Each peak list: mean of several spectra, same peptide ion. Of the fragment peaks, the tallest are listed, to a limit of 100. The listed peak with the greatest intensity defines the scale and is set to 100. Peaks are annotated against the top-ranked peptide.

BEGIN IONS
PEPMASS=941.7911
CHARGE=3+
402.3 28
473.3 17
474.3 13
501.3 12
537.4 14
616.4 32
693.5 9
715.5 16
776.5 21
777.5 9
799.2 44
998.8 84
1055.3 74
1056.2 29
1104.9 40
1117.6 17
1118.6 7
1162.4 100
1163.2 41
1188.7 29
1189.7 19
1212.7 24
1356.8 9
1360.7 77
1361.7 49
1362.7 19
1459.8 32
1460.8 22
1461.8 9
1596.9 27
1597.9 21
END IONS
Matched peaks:
776.5 → y6
1117.6 → y9
1188.7 → y10
1360.7 → y12
1459.8 → y13
1596.9 → y14
799.2 → y14^2
998.8 → y18^2
1055.3 → y19^2
1162.4 → y21^2
402.3 → b4
501.3 → b5
715.5 → b7
473.3 → a5
616.4 → y5 or b6
1104.9 → y20^2 or b21^2
777.5 → y6 iso1
1118.6 → y9 iso1
1189.7 → y10 iso1
1361.7 → y12 iso1
1460.8 → y13 iso1
1597.9 → y14 iso1
Match: LGAC(cam)VDVLGNEVHVGDANVQC(cam)C(cam)PLVK, 90%
Molecular formula: C118H195N35O39S3 | Theoretical neutral mass: 2822.3514 Da | Share of listed intensity explained: 82% | Bond coverage: 10 of 25 | Order not shown by the fragments: L1-C4, D6-V7, G9-V12, G15-D16, N18-Q20, C21-K26

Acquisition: Material from Zea mays was analysed. Fragment ions were generated by HCD. Fragment m/z values are accurate only to about 0.5.